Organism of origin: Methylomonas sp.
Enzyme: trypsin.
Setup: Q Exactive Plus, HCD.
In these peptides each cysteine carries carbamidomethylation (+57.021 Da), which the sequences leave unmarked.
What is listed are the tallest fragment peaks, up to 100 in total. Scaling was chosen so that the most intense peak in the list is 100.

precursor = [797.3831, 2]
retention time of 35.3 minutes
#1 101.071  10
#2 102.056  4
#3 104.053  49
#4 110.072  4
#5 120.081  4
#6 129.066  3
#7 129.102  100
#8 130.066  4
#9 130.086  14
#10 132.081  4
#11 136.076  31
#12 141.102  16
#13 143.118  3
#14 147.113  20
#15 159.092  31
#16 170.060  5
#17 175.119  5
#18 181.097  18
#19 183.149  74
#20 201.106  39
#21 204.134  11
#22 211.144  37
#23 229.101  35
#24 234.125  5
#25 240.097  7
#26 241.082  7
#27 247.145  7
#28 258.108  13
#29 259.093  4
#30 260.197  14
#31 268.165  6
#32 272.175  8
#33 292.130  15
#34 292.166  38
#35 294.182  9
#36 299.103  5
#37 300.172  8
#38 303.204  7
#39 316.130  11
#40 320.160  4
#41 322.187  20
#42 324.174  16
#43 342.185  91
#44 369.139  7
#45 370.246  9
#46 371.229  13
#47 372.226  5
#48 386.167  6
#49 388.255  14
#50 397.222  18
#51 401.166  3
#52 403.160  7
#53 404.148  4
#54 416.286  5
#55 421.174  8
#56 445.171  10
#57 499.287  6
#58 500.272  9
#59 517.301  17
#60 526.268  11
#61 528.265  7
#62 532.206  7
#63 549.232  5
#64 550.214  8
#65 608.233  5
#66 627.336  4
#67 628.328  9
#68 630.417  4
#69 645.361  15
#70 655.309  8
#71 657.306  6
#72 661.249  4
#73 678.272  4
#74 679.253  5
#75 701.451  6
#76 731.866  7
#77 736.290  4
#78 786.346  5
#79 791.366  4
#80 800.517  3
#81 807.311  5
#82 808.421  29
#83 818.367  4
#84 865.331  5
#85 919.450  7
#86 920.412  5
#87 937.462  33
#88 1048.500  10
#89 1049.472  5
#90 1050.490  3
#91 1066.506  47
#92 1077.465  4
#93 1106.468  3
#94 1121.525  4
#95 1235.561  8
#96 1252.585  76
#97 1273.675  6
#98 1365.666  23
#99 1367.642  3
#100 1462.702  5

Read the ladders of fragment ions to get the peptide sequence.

Precursor m/z = 797.3831, charge = 2+, neutral mass = 1592.752 Da.

The y series is read from the C-terminus and starts from water plus a proton (19.018):
y1 147.113: +128.095 = K
y2 260.197: +113.084 = L/I
y3 388.255: +128.058 = Q
y4 517.301: +129.046 = E
y5 645.361: +128.060 = Q
y6 808.421: +163.060 = Y
y7 937.462: +129.041 = E
y8 1066.506: +129.044 = E
y9 1252.585: +186.079 = W
y10 1365.666: +113.081 = L/I
Beyond the last y ion, up to the whole peptide (MH+): 228.09 = possibly D + L/I, or E + V, or M + P, or N + N

Here is the b series, read from the N-terminus and starting from a proton (1.007):
b2 229.101: +228.094 = possibly D + L/I, or E + V, or M + P, or N + N
b3 342.185: +113.084 = L/I
b4 528.265: +186.080 = W
b5 657.306: +129.041 = E
b6 786.346: +129.040 = E
b8 1077.465: +291.119 = possibly Q + Y

Partial sequence: {228.094}LWEEYQEQLK. L = Leu or Ile.

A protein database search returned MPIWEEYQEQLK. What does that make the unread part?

228.094 = MP (calculated 228.093)
Total: 1592.754 Da calculated, 1592.752 Da from the precursor.

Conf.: high
Labelled peaks: immonium Q 101.071, immonium E 102.056, immonium M 104.053, y1-H2O 129.102, y1-NH3 130.086, immonium Y 136.076, y1 147.113, immonium W 159.092, int(PI-CO) 183.149, a2 201.106, int(PI) 211.144, b2 229.101, int(QE-H2O) 240.097, int(EE-H2O) 241.082, int(QE) 258.108, int(EE) 259.093, y2 260.197, int(IW-CO) 272.175, int(YQ) 292.130, int(IW) 300.172, int(WE) 316.130, b3-H2O 324.174, b3 342.185, y3-H2O 370.246, y3-NH3 371.229, int(QEQ) 386.167, y3 388.255, int(PIW) 397.222, int(EYQ-H2O) 403.160, int(EYQ) 421.174, int(WEE) 445.171, y4-H2O 499.287, y4-NH3 500.272, y4 517.301, int(PIWE) 526.268, b4 528.265, int(YQEQ) 549.232, int(EEYQ) 550.214, int(WEEY) 608.233, y5-NH3 628.328, y5 645.361, int(PIWEE) 655.309, b5 657.306, y11^2+ 731.866, b6 786.346, y6 808.421, int(PIWEEY) 818.367, y7-H2O 919.450, y7 937.462, y8-H2O 1048.500, y8-NH3 1049.472, y8 1066.506, b8 1077.465, y9-NH3 1235.561, y9 1252.585, y10 1365.666